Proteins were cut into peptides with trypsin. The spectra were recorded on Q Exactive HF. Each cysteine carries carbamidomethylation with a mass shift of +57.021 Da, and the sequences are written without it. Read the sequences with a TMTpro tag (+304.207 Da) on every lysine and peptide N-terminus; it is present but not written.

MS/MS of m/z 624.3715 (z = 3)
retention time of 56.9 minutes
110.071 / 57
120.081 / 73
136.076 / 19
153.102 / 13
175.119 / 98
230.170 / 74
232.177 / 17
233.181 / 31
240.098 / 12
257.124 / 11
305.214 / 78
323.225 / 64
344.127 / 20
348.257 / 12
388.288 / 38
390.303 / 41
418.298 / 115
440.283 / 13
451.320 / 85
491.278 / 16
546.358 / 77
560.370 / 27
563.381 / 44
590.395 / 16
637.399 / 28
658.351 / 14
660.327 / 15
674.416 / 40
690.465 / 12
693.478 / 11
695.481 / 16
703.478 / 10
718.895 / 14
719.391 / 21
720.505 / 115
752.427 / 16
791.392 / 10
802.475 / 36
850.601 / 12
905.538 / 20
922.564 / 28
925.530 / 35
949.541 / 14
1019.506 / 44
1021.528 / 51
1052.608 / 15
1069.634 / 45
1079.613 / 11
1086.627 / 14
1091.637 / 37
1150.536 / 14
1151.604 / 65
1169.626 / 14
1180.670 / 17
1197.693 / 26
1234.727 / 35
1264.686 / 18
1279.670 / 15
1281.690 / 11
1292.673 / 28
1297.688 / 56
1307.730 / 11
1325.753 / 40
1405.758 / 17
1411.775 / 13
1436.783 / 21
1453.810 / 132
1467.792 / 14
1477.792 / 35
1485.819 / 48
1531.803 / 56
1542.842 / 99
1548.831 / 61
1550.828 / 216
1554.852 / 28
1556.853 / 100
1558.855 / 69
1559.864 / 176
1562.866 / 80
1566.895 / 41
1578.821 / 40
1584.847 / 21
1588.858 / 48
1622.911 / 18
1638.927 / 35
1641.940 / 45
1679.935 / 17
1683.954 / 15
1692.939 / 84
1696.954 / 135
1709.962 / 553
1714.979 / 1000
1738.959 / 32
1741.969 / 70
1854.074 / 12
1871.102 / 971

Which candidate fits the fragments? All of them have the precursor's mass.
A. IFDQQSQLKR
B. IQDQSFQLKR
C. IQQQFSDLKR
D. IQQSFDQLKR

The answer is C. Matched b and y ions: 7 for A, 9 for B, 14 for C and 11 for D.

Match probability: 99%
Peak assignments: 120.08 = immonium F, 175.12 = y1, 305.21 = tag ion, 390.30 = a1, 418.30 = b1, 546.36 = b2, 590.40 = y2-NH3, 674.42 = b3, 703.48 = y3-NH3, 718.90 = y9-NH3^2, 719.39 = y9-NH3^2+i, 720.51 = y3, 802.48 = b4, 905.54 = y5-NH3, 922.56 = y5, 949.54 = b5, 1052.61 = y6-NH3, 1069.63 = y6, 1151.60 = b7, 1180.67 = y7-NH3, 1197.69 = y7, 1264.69 = b8, 1307.73 = y8-H2O, 1325.75 = y8, 1436.78 = y9-NH3, 1453.81 = y9, 1871.10 = prec